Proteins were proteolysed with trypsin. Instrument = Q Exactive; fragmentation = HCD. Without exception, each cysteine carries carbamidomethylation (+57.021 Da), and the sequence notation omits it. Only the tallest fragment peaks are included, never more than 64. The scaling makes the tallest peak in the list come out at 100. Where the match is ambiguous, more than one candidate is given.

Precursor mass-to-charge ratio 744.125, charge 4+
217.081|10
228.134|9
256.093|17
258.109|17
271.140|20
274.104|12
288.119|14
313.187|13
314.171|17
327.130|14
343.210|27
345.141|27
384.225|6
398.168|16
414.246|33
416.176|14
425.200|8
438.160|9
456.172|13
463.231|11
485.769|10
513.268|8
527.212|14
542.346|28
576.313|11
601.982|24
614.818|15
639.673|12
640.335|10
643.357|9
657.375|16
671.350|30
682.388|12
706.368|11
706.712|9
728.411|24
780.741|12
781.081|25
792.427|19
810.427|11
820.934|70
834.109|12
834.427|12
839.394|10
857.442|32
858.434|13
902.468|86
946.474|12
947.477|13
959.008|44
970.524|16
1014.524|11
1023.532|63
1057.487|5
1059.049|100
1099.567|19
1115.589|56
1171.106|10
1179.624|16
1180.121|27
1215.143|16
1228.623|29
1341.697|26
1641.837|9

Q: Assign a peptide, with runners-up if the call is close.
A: AEGSEAAQLAEIYGK[GG]LEEIEADKAPAR 99%

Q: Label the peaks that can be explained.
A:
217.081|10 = int SE
228.134|9 = unassigned
256.093|17 = int EGS-H2O
258.109|17 = b3
271.140|20 = int AAQ
274.104|12 = int EGS
288.119|14 = int SEA
313.187|13 = int AQL
314.171|17 = int LAE
327.130|14 = b4-H2O
343.210|27 = y3
345.141|27 = b4
384.225|6 = int AAQL
398.168|16 = unassigned
414.246|33 = y4
416.176|14 = unassigned
425.200|8 = unassigned
438.160|9 = unassigned
456.172|13 = b5-H2O
463.231|11 = int YGK[GG]
485.769|10 = y9++
513.268|8 = unassigned
527.212|14 = b6-H2O
542.346|28 = y5
576.313|11 = int IYGK[GG]
601.982|24 = y15+++
614.818|15 = y11++
639.673|12 = y16+++
640.335|10 = y6-NH3
643.357|9 = unassigned
657.375|16 = y6
671.350|30 = y12++
682.388|12 = unassigned
706.368|11 = y18+++
706.712|9 = unassigned
728.411|24 = y7
780.741|12 = unassigned
781.081|25 = unassigned
792.427|19 = y13++
810.427|11 = y21+++
820.934|70 = y14++
834.109|12 = y22+++
834.427|12 = unassigned
839.394|10 = b9-H2O
857.442|32 = y8
858.434|13 = unassigned
902.468|86 = y15++
946.474|12 = unassigned
947.477|13 = unassigned
959.008|44 = y16++
970.524|16 = y9
1014.524|11 = y17-H2O++
1023.532|63 = y17++
1057.487|5 = b11
1059.049|100 = y18++
1099.567|19 = y10
1115.589|56 = y19++
1171.106|10 = y20-NH3++
1179.624|16 = y20++
1180.121|27 = y20++ isotope
1215.143|16 = y21++
1228.623|29 = y11
1341.697|26 = y12
1641.837|9 = unassigned